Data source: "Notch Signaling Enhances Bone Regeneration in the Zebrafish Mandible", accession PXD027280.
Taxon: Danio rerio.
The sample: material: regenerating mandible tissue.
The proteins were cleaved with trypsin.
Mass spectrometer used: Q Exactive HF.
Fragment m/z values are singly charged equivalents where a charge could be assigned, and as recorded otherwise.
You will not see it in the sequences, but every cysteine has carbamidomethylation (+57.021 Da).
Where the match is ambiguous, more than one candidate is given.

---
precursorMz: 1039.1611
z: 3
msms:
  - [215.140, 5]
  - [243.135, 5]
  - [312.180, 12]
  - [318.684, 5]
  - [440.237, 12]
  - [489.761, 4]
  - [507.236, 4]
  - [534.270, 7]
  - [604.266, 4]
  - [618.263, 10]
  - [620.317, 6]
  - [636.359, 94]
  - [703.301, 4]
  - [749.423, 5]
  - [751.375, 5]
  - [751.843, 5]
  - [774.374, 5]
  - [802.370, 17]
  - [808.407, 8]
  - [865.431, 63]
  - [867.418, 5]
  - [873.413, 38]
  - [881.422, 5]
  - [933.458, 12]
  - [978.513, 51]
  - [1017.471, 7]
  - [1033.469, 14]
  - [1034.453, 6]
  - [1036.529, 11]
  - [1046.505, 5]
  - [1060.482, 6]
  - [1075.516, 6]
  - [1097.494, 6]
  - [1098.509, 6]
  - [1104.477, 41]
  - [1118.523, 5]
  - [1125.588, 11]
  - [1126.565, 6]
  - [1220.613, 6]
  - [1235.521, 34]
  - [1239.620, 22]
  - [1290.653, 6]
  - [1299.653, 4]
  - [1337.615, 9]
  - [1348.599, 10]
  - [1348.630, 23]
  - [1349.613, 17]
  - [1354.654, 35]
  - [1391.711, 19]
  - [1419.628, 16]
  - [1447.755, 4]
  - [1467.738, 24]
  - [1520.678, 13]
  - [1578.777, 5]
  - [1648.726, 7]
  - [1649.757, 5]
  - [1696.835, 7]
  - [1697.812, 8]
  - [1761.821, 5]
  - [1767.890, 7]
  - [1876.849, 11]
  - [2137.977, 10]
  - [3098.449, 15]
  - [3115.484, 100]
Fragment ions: 312.180 [y(2)], 440.237 [y(3)], 636.359 [y(5)], 318.684 [y(5)++], 751.375 [y(6)], 808.407 [y(7)], 865.431 [y(8)], 978.513 [y(9)], 489.761 [y(9)++], 1125.588 [y(10)], 1239.620 [y(11)], 620.317 [y(11)++], 1354.654 [y(12)], 1467.738 [y(13)], 1696.835 [y(15)], 1767.890 [y(16)], 703.301 [b(6)], 802.370 [b(7)], 873.413 [b(8)], 1104.477 [b(10)], 1235.521 [b(11)], 618.263 [b(11)++], 1348.599 [b(12)], 1419.628 [b(13)], 1520.678 [b(14)], 1648.726 [b(15)], 1761.821 [b(16)], 881.422 [b(16)++], 1876.849 [b(17)], 2137.977 [b(19)], 1337.615 [y(12)-NH3], 1578.777 [y(14)-NH3], 751.843 [b(14)-H2O++], 1060.482 [b(19)-H2O++], 774.374 [a(7)], 1033.469 [parent-NH3+++], 3115.484 [parent]
Top candidate: SSRDEQVACAMLATQLDNFLGGDPVQHR (firm)
Molecular formula: C129H207N41O45S2
Monoisotopic mass: 3114.4611 Da
Error: +0.1 ppm
Backbone bonds with an ion: 19 of 27
From protein: Macrophage-capping protein (capgb, A0A8M9PW43)
Protein positions: 85-112
Organism: Danio rerio
Residues the ladder does not order: S1-Q6, C9-A10, P24-V25, H27-R28